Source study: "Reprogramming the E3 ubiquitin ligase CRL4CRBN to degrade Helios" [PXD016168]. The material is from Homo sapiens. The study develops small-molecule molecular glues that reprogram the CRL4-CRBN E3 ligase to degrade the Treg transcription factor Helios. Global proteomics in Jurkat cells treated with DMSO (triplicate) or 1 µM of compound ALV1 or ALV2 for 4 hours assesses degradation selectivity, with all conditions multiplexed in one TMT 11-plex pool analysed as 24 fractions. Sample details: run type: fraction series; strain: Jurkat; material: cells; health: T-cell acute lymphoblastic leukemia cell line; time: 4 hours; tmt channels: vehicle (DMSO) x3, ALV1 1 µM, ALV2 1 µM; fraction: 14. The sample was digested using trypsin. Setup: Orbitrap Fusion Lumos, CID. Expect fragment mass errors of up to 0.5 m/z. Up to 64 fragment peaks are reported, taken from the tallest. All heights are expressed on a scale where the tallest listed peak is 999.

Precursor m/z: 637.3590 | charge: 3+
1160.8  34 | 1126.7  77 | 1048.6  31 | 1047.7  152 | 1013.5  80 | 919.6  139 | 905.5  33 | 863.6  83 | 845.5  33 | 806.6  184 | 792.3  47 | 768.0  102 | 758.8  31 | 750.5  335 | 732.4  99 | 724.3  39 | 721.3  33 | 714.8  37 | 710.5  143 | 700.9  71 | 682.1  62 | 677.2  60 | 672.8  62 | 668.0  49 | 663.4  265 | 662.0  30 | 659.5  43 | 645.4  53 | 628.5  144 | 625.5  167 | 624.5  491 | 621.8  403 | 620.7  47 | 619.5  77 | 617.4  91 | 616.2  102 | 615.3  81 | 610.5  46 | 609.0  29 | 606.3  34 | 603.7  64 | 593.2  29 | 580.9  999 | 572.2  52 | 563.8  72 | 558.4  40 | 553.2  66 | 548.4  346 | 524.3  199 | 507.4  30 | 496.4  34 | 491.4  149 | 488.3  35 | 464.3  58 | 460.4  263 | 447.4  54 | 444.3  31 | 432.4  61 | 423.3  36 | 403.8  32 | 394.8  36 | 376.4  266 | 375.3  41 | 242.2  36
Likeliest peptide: [+229.1629]-LSQTFLQLSDGDK[+229.1629]
Confidence in the match: 99%
Mass error: -0.6 ppm
Explained intensity: 64%
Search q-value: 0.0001
Species: Homo sapiens
Neutral mass: 1909.055 Da
Ions assigned: 580.9 (b8++), 624.5 (b9++), 548.4 (y3), 750.5 (y5), 376.4 (y1), 663.4 (y4), 460.4 (b6++), 524.3 (b7++), 806.6 (b5), 1047.7 (b7), 491.4 (y2), 710.5 (b11++), 919.6 (b6), 768.0 (b12++), 617.4 (y9-H2O++), 863.6 (y6), 682.1 (b10++), 432.4 (y6++), 645.4 (y4-H2O), 659.5 (b4), 558.4 (b3), 1160.8 (b8), 496.4 (y7++), 1048.6 (b7 isotope)